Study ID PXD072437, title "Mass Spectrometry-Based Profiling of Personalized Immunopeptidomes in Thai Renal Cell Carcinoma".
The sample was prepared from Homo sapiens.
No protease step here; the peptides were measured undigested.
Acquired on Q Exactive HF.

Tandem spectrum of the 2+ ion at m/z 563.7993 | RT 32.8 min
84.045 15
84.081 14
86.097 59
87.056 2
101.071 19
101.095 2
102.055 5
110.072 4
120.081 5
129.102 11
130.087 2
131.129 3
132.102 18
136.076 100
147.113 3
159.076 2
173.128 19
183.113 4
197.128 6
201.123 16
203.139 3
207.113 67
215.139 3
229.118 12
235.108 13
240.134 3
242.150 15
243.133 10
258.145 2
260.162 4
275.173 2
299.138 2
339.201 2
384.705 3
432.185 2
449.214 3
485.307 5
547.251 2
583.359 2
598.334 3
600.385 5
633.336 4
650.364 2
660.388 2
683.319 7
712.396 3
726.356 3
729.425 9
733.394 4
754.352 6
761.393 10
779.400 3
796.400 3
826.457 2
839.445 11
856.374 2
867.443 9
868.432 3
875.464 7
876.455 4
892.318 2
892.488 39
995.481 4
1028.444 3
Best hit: AYYERALQL, near certain, 99%
Modifications: none
Chemical formula: C52H79N13O15
Calculated monoisotopic mass: 1125.5819 Da
Precursor mass error: +1.9 ppm
Protein: Protein O-mannosyl-transferase TMTC1 (TMTC1, Q8IUR5)
Location: 844-852
Organism: Homo sapiens
Observed mass: 1125.584 Da
Identified fragments: 84.045 [immonium E-H2O], 86.097 [immonium L/I], 101.071 [immonium Q], 102.055 [immonium E], 132.102 [y1], 136.076 [immonium Y], 207.113 [a2], 235.108 [b2], 242.150 [y2-H2O], 243.133 [y2-NH3], 260.162 [y2], 449.214 [int YER], 583.359 [y5-NH3], 600.385 [y5], 683.319 [b5], 712.396 [y6-NH3], 726.356 [a6], 729.425 [y6], 754.352 [b6], 839.445 [a7], 867.443 [b7], 875.464 [y7-NH3], 892.488 [y7]